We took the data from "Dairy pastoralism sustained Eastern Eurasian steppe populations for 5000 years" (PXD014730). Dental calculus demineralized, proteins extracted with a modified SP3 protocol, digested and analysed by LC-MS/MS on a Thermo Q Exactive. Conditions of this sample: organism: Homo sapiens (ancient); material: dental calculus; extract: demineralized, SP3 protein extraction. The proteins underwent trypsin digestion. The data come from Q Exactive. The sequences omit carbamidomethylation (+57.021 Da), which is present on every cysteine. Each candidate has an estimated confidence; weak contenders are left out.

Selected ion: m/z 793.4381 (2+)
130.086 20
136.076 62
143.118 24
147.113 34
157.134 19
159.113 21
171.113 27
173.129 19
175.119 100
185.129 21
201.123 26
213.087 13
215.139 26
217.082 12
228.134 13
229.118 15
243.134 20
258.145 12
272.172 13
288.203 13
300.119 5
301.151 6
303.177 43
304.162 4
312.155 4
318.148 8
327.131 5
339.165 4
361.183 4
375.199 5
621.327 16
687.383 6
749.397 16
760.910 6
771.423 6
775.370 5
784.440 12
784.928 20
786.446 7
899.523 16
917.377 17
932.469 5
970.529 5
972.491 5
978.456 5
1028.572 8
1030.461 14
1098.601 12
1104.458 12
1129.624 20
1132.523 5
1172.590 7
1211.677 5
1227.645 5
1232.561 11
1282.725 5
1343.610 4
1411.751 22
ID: SVNRTELVAQIAER - 99%
Chemical formula: C66H116N22O23
Precursor error: +2.1 ppm
Matched intensity: 31%
Bond coverage: 11 of 13
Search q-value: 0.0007
Precursor neutral mass: 1584.862 Da
Residues whose order the peaks leave open: S1-N3
Peak labels: 175.119 -> y1, 1411.751 -> b13, 159.113 -> a2, 784.928 -> parent-NH3++, 1129.624 -> y10, 899.523 -> y8, 1098.601 -> b10, 784.440 -> parent-H2O++, 1028.572 -> y9, 786.446 -> y7, 301.151 -> b3, 687.383 -> y6, 970.529 -> b9, 1211.677 -> b11, 1282.725 -> b12, 375.199 -> y3, 304.162 -> y2